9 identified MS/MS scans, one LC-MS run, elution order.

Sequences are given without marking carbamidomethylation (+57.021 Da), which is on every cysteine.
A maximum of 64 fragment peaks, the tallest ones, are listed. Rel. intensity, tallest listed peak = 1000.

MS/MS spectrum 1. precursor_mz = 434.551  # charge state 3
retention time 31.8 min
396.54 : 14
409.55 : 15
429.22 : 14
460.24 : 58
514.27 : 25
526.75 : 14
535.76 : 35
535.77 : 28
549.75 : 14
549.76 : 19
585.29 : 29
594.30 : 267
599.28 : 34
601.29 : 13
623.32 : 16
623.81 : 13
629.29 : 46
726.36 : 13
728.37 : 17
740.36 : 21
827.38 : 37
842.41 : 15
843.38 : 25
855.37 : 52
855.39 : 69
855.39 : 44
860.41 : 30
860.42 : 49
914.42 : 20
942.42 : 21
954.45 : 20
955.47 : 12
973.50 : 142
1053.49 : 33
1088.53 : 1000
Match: GGVDLDREPESK [90%]
Fragment assignments:
m/z 396.54: y10+++
m/z 460.24: y4+
m/z 535.76: y9-H2O++
m/z 585.29: y10-H2O++
m/z 594.30: y10++
m/z 842.41: b8+
m/z 843.38: y7-NH3+
m/z 860.41: y7+
m/z 973.50: y8+
m/z 1088.53: y9+

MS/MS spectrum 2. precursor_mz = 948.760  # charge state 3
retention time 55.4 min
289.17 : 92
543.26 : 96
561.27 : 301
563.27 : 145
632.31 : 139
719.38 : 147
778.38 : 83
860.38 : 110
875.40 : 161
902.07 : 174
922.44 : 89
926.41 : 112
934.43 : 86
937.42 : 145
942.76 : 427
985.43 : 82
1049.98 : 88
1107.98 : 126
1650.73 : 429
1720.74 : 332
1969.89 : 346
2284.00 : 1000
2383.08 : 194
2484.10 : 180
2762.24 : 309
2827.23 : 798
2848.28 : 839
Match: AAAM[+15.9949]TVANETFAPEGGDM[+15.9949]DIRPYDGGR [90%]
Fragment assignments:
m/z 289.17: y3+
m/z 543.26: b6-H2O+
m/z 561.27: b6+
m/z 632.31: b7+
m/z 875.40: b9+
m/z 926.41: y17-NH3++
m/z 942.76: p-H2O+++
m/z 985.43: y18++
m/z 1049.98: y19++
m/z 1650.73: y15+
m/z 1969.89: y18+
m/z 2284.00: y21+
m/z 2383.08: y22+
m/z 2484.10: y23+

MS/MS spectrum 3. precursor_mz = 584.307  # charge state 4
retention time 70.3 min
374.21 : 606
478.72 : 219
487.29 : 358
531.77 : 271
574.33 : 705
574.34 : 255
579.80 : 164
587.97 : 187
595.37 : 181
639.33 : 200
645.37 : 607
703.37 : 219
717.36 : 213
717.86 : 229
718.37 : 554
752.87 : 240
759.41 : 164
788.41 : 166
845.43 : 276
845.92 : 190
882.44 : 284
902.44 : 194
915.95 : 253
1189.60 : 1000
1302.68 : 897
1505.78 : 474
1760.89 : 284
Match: RPDILEAEHQLMAANASIGAAR [90%]
Fragment assignments:
m/z 374.21: y4+
m/z 487.29: y5+
m/z 574.33: y6+
m/z 579.80: p-H2O++++
m/z 645.37: y7+
m/z 717.36: b12++
m/z 717.86: b12++ 13C
m/z 752.87: b13++
m/z 759.41: y8+
m/z 788.41: b14++
m/z 845.43: b15++
m/z 915.95: b17-NH3++
m/z 1189.60: b10+
m/z 1302.68: b11+
m/z 1760.89: b16+

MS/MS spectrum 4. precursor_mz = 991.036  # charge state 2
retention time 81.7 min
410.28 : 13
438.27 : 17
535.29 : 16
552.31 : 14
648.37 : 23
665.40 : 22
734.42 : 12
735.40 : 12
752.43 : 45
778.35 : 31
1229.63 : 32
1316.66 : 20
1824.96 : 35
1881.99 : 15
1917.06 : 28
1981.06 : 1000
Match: VGPALNLSPQLINLM[+15.9949]NDR [90%]
Fragment assignments:
m/z 410.28: a5+
m/z 438.27: b5+
m/z 535.29: b6-NH3+
m/z 552.31: b6+
m/z 648.37: b7-NH3+
m/z 665.40: b7+
m/z 734.42: b8-H2O+
m/z 735.40: b8-NH3+
m/z 752.43: b8+
m/z 778.35: y6+
m/z 1229.63: y10+
m/z 1316.66: y11+
m/z 1824.96: y16+
m/z 1881.99: y17+
m/z 1981.06: p+

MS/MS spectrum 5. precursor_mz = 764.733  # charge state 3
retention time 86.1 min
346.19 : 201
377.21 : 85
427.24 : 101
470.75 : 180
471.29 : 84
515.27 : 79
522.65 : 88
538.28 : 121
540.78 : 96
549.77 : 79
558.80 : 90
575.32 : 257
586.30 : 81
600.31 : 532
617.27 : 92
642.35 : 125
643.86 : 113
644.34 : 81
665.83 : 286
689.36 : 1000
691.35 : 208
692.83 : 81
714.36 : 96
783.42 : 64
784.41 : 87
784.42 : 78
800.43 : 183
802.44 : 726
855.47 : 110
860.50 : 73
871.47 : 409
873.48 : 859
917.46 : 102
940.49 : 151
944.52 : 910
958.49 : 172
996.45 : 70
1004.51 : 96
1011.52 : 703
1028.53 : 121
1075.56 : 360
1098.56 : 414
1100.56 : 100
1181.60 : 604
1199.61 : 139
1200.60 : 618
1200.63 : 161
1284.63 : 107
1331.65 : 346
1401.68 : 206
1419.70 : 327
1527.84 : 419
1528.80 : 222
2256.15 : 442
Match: LPIFSGQGASASTMAAINDLATR [90%]
Fragment assignments:
m/z 471.29: b4+
m/z 538.28: y10++
m/z 575.32: y5+
m/z 689.36: y6+
m/z 784.42: y7-H2O+
m/z 800.43: b8+
m/z 802.44: y7+
m/z 855.47: y8-H2O+
m/z 871.47: b9+
m/z 873.48: y8+
m/z 940.49: b10-H2O+
m/z 944.52: y9+
m/z 958.49: b10+
m/z 1011.52: b11-H2O+
m/z 1075.56: y10+
m/z 1098.56: b12-H2O+
m/z 1199.61: b13-H2O+
m/z 1200.60: b13-NH3+
m/z 1401.68: b15-H2O+
m/z 1419.70: b15+

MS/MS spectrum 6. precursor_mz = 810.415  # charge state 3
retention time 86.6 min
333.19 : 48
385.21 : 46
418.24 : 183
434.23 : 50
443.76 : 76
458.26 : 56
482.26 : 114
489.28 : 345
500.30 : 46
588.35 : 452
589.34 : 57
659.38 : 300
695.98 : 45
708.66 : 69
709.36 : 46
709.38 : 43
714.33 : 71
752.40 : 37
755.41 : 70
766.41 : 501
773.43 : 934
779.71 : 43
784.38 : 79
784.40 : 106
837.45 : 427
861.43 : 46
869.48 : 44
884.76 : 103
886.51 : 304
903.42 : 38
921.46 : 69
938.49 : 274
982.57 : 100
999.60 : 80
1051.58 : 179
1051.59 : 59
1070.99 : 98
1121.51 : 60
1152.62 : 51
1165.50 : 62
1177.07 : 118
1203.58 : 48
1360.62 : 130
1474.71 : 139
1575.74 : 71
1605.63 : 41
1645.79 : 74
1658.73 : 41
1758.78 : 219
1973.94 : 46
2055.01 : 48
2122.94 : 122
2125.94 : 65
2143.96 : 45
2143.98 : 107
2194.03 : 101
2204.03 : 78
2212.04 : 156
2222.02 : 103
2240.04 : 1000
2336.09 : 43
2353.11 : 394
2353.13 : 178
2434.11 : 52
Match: GVSLTNNSFEDLTLTAGQVSFTK [90%]
Fragment assignments:
m/z 458.26: b5+
m/z 482.26: y4+
m/z 766.41: y7+
m/z 837.45: y8+
m/z 903.42: b9-NH3+
m/z 921.46: y9-NH3+
m/z 938.49: y9+
m/z 1051.58: y10+
m/z 1152.62: y11+
m/z 1360.62: b13-H2O+
m/z 1474.71: b14-NH3+
m/z 1575.74: b15-NH3+
m/z 1645.79: b16-H2O+
m/z 2055.01: y19-H2O+

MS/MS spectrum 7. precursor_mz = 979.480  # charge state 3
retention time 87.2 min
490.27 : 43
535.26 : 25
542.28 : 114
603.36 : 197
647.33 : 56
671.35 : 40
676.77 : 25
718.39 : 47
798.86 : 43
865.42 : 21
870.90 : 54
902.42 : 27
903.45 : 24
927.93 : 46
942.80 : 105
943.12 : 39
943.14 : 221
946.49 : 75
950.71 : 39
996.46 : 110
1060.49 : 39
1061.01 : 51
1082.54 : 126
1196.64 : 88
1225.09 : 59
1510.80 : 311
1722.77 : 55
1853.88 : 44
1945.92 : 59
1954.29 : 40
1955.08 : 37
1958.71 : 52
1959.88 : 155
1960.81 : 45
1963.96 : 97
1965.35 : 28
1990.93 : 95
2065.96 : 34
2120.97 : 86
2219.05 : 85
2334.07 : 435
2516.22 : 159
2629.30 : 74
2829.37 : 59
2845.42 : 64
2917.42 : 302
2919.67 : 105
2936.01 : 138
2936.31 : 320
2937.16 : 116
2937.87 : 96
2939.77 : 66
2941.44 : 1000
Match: SGYLSCFRPGWDGLGSIHEVDLPAFR [90%]
Fragment assignments:
m/z 542.28: y9++
m/z 603.36: y5+
m/z 718.39: y6+
m/z 798.86: b14++
m/z 870.90: b16++
m/z 946.49: y8+
m/z 1060.49: b19++
m/z 1196.64: y10+
m/z 1510.80: y14+
m/z 1722.77: b16-H2O+
m/z 1853.88: b17+
m/z 1990.93: b18+
m/z 2219.05: b20+
m/z 2334.07: b21+
m/z 2516.22: y22+
m/z 2629.30: y23+

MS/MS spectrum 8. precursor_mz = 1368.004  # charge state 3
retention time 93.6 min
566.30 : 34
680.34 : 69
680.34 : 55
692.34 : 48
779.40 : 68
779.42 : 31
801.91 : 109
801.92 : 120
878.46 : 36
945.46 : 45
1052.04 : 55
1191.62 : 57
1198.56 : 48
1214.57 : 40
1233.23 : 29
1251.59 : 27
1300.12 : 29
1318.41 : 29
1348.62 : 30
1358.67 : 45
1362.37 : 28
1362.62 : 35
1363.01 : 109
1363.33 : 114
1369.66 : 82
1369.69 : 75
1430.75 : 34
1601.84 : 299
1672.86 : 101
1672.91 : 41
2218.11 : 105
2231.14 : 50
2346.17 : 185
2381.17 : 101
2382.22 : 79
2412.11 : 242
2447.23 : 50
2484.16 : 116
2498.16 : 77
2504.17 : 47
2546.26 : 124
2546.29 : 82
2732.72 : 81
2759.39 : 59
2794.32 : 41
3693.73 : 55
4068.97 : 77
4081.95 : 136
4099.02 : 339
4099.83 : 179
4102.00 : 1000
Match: WTTPIM[+15.9949]YDGYVNVTVQQGSSSVAPEAIQNAVVNYAQGK [90%]
Fragment assignments:
m/z 566.30: y5+
m/z 680.34: y6+
m/z 779.40: y7+
m/z 878.46: y8+
m/z 1191.62: y11+
m/z 1601.84: y15+
m/z 1672.86: y16+
m/z 2218.11: y22+
m/z 2346.17: y23+
m/z 2412.11: b22-H2O+
m/z 2484.16: b23-NH3+
m/z 2546.29: y25+
m/z 2759.39: y27+
m/z 4102.00: p+

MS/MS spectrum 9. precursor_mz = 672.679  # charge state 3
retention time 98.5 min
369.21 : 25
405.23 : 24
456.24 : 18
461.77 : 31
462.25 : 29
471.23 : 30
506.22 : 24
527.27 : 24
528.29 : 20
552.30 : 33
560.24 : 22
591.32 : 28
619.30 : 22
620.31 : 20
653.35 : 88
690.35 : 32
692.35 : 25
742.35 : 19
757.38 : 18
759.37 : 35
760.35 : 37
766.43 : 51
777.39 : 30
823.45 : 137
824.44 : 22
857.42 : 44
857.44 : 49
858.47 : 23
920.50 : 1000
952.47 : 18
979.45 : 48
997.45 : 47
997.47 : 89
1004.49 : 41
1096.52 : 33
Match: YDLNLASYGVPGLTFMVR [99%]
Fragment assignments:
m/z 405.23: y3+
m/z 506.22: b4+
m/z 552.30: y4+
m/z 591.32: a5+
m/z 619.30: b5+
m/z 653.35: y5+
m/z 690.35: b6+
m/z 759.37: b7-H2O+
m/z 760.35: b7-NH3+
m/z 766.43: y6+
m/z 777.39: b7+
m/z 823.45: y7+
m/z 920.50: y8+
m/z 979.45: b9-H2O+
m/z 997.47: b9+
m/z 1096.52: b10+

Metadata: enzyme=trypsin. Data acquired on timsTOF HT.